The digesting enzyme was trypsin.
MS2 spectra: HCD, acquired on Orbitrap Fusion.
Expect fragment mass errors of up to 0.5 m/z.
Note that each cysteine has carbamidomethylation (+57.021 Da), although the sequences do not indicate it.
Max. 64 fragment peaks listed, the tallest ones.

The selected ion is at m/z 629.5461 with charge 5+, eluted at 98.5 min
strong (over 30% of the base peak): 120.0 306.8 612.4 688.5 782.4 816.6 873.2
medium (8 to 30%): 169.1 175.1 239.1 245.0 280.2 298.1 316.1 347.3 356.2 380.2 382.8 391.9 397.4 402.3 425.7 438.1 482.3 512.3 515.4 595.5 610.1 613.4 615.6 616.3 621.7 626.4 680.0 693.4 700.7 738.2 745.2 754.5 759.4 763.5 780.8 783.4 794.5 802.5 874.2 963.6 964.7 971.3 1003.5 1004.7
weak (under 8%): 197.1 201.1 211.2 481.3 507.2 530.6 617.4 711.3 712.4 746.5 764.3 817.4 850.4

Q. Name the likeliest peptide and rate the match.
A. VRPQETAPFLVGQHAIPVTVDEFPLVQR
How sure: 99%

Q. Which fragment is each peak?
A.
- y1, 175.1
- y3, 402.3
- y4, 515.4
- y5, 612.4
- y5^2+, 306.8
- y6, 759.4
- y6^2+, 380.2
- y8, 1003.5
- b4, 481.3
- b6, 711.3
- b6^2+, 356.2
- b7, 782.4
- b7^2+, 391.9
- b14^2+, 780.8
- b15^2+, 816.6
- b16^2+, 873.2
- b18^2+, 971.3
- b2-17, 239.1
- b6-18, 693.4
- immonium F, 120.0
- y5 13C, 613.4
- b7 13C, 783.4

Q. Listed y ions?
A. y1, y3, y4, y5, y6 and y8.

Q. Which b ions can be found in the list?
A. b4, b6, b7, b14, b15, b16 and b18.